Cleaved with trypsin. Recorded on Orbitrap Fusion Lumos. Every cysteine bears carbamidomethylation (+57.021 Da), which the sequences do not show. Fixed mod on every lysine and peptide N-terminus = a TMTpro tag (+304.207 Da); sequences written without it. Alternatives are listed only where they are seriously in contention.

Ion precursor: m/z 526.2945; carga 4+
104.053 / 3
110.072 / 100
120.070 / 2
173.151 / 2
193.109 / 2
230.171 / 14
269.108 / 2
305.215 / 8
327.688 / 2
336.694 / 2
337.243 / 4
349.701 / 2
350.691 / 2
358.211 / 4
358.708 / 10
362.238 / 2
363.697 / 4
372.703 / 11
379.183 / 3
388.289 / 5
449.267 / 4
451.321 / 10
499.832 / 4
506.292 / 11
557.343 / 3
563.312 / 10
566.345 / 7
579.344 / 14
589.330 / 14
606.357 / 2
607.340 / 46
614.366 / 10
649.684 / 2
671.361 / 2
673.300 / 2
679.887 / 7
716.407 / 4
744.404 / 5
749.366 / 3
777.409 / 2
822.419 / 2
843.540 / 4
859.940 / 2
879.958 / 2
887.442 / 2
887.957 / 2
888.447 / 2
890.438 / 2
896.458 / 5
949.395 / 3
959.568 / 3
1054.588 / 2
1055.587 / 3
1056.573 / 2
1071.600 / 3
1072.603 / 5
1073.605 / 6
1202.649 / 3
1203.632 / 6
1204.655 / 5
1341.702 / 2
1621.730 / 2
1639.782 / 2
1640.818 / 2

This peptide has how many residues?
11 residues long.

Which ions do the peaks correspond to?
451.321 is y1+, 566.345 is y2+, 499.832 is y3++, 557.343 is y4++, 614.366 is y5++, 679.887 is y6++, 362.238 is b1+, 449.267 is b2+, 506.292 is b3+, 607.340 is b4+, 744.404 is b5+, 372.703 is b5++, 589.330 is b4-H2O+, 363.697 is b5-H2O++, 579.344 is a4+, 716.407 is a5+, 269.108 is internal-HM, 777.409 is internal-NDKD, 104.053 is imm M, 110.072 is imm H, 305.215 is whole tag

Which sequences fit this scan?
1. GSGTHMNDKDK, high

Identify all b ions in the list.
b1, b2, b3, b4 and b5.

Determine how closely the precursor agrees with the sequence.
We calculate m/z 526.2925, so the error is +3.9 ppm.